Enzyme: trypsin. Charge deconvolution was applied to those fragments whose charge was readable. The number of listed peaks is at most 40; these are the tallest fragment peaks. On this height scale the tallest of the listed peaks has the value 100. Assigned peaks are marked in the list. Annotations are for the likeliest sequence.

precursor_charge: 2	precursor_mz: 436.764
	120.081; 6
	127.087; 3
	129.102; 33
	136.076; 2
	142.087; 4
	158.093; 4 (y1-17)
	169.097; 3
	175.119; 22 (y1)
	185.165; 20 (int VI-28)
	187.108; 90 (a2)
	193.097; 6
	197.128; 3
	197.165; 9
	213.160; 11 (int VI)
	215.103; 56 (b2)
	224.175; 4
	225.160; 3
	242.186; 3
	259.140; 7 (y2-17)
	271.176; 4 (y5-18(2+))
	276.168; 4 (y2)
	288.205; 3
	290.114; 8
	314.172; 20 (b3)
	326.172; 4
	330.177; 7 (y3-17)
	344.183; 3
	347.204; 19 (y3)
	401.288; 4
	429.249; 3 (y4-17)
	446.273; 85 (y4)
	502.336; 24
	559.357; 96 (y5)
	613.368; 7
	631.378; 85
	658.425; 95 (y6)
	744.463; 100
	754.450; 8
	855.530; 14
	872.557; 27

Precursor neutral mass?
871.513 Da, found by subtracting 1.00728 from the m/z and multiplying the difference by 2.

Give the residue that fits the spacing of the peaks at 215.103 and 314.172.
The gap equals 99.069 and corresponds to valine (V), which has a residue mass of 99.068.

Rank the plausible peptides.
1. DVVIVATR	0.99

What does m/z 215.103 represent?
The annotation at m/z 215.103 is b2, which stands for the first 2 residues (DV), charge 1+.

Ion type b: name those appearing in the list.
b2 and b3.

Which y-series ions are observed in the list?
y1, y2, y3, y4, y5 and y6.